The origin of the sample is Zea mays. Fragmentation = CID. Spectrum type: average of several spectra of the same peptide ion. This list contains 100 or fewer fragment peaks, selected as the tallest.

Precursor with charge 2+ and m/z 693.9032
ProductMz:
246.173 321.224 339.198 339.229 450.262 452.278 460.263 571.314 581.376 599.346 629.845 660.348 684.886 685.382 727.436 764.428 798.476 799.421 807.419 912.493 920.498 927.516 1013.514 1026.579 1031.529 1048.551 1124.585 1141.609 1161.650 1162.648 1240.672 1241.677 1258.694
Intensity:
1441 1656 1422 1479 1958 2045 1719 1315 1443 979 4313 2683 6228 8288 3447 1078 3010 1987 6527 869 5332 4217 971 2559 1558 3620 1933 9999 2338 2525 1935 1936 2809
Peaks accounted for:
  246.173 y2
  321.224 b3-18
  339.198 internal PLQ
  339.229 b3
  450.262 b4-17
  452.278 internal PLQL
  460.263 y4
  571.314 b10^2+
  599.346 internal PLQLF
  629.845 y11^2+
  660.348 y6
  684.886 parent-18^2+
  685.382 parent-17^2+
  727.436 b6
  798.476 b7
  807.419 y7
  920.498 y8
  927.516 b8
  1026.579 b9
  1031.529 y9-17
  1048.551 y9
  1124.585 b10-17
  1141.609 b10
  1161.650 y10
  1162.648 y10 M+1
  1240.672 b11
  1241.677 y11-17
  1258.694 y11
Plausible peptides: {"KPLQLFAEVDVK": "99%"}
Modifications: none; Molecular formula: C65H107N15O18; Theoretical neutral mass: 1385.7919 Da; Backbone bonds with an ion: 11 of 11; Order not shown by the fragments: none